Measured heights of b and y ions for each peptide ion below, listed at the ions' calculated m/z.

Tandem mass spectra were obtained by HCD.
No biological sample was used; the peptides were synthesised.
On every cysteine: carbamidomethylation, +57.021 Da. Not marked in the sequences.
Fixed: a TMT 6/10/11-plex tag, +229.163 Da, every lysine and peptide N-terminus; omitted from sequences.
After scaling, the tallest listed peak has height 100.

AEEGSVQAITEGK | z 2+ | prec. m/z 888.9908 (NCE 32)
• 301.207:44 (b(1))
• 376.276:52 (y(1))
• 430.250:48 (b(2))
• 433.297:100 (y(2))
• 559.292:50 (b(3))
• 562.340:33 (y(3))
• 616.314:22 (b(4))
• 663.387:96 (y(4))
• 703.346:57 (b(5))
• 776.472:45 (y(5))
• 802.414:51 (b(6))
• 847.509:54 (y(6))
• 930.473:71 (b(7))
• 975.567:46 (y(7))
• 1001.510:75 (b(8))
• 1074.636:21 (y(8))
• 1114.594:58 (b(9))
• 1161.668:14 (y(9))
• 1215.642:22 (b(10))
• 1218.689:40 (y(10))
• 1344.684:33 (b(11))
• 1347.732:24 (y(11))
• 1401.706:12 (b(12))
• 1476.774:22 (y(12))

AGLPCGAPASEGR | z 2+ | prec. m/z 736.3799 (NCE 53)
• 175.119:32 (y(1))
• 232.140:41 (y(2))
• 301.207:80 (b(1))
• 358.229:100 (b(2))
• 361.183:4 (y(3))
• 448.215:3 (y(4))
• 471.313:46 (b(3))
• 519.252:1 (y(5))
• 616.305:5 (y(6))
• 687.342:1 (y(7))
• 728.396:3 (b(5))
• 744.363:2 (y(8))
• 785.418:4 (b(6))
• 856.455:1 (b(7))
• 904.394:1 (y(9))
• 1001.447:1 (y(10))

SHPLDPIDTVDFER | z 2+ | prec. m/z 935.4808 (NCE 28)
• 175.119:16 (y(1))
• 317.202:13 (b(1))
• 451.230:29 (y(3))
• 454.261:56 (b(2))
• 664.398:8 (b(4))
• 710.370:11 (b(11)^2+)
• 766.373:29 (y(6))
• 777.383:8 (y(13)^2+)
• 779.425:100 (b(5))
• 1091.537:83 (y(9))
• 1104.589:21 (b(8))
• 1416.701:37 (y(12))
• 1419.732:7 (b(11))

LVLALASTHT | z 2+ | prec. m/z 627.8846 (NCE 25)
• 257.124:100 (y(2))
• 343.254:18 (b(1))
• 358.172:18 (y(3))
• 442.323:10 (b(2))
• 568.355:98 (b(9)^2+)
• 626.444:20 (b(4))
• 739.528:29 (b(5))
• 810.565:35 (b(6))
• 897.597:20 (b(7))
• 998.645:30 (b(8))

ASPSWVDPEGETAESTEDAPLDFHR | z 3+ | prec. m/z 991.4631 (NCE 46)
• 175.119:87 (y(1))
• 301.207:77 (b(1))
• 312.178:17 (y(2))
• 388.239:100 (b(2))
• 459.246:73 (y(3))
• 485.292:5 (b(3))
• 572.324:94 (b(4))
• 574.273:6 (y(4))
• 687.357:6 (y(5))
• 758.403:46 (b(5))
• 784.410:20 (y(6))
• 855.447:32 (y(7))
• 857.472:25 (b(6))
• 970.474:5 (y(8))
• 972.499:45 (b(7))
• 1198.594:2 (b(9))
• 1200.564:3 (y(10))
• 1287.596:2 (y(11))

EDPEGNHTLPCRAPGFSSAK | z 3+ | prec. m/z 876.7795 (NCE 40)
• 359.213:22 (b(1))
• 376.276:27 (y(1))
• 447.313:9 (y(2))
• 461.763:2 (y(7)^2+)
• 474.240:100 (b(2))
• 504.733:4 (b(7)^2+)
• 534.345:8 (y(3))
• 555.257:3 (b(8)^2+)
• 571.292:2 (b(3))
• 621.377:8 (y(4))
• 700.335:6 (b(4))
• 703.874:9 (y(11)^2+)
• 757.357:5 (b(5))
• 810.940:4 (y(13)^2+)
• 818.391:5 (b(12)^2+)
• 825.467:4 (y(6))
• 871.399:18 (b(6))
• 879.470:5 (y(14)^2+)
• 922.520:31 (y(7))
• 965.002:5 (y(16)^2+)
• 993.557:9 (y(8))
• 1008.458:7 (b(7))
• 1078.049:22 (y(18)^2+)
• 1091.513:3 (b(18)^2+)
• 1109.506:5 (b(8))
• 1222.590:4 (b(9))
• 1406.741:6 (y(11))